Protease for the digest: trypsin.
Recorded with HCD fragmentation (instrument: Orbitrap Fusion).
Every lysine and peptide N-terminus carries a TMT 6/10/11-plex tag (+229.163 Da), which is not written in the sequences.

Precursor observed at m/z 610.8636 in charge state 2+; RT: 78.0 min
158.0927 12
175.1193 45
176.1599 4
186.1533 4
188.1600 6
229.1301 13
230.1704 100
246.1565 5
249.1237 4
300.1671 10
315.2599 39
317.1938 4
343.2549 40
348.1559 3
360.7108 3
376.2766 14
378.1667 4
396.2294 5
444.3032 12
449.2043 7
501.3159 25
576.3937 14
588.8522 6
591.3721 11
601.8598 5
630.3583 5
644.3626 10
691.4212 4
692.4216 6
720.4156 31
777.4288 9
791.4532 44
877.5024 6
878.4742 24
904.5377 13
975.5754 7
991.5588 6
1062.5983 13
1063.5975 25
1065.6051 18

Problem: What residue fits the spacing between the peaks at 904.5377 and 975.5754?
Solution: gap=71.0377; residue=alanine (A); residue mass=71.0371

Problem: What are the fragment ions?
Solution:
y1 +R: 175.1193
y2 +A: 246.1565
y3 +A: 317.1938
y5 +AL: 501.3159
y6 +E: 630.3583
y7 +F: 777.4288
y8 +T: 878.4742
b1 +I: 343.2549
b2 +T: 444.3032
b3 +F: 591.3721
b4 +E: 720.4156
b5 +A: 791.4532
b6 +L: 904.5377
b7 +A: 975.5754
y1-NH3: 158.0927
y2-NH3: 229.1301
y3-NH3: 300.1671
a1: 315.2599
a4: 692.4216
prec-H2O^2: 601.8598
internal-TF: 249.1237
internal-FEA: 348.1559
internal-TFE: 378.1667
internal-TFEA: 449.2043
whole tag: 230.1704

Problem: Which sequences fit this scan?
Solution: ITFEALAAR
P(correct): 99%
Alternatives: none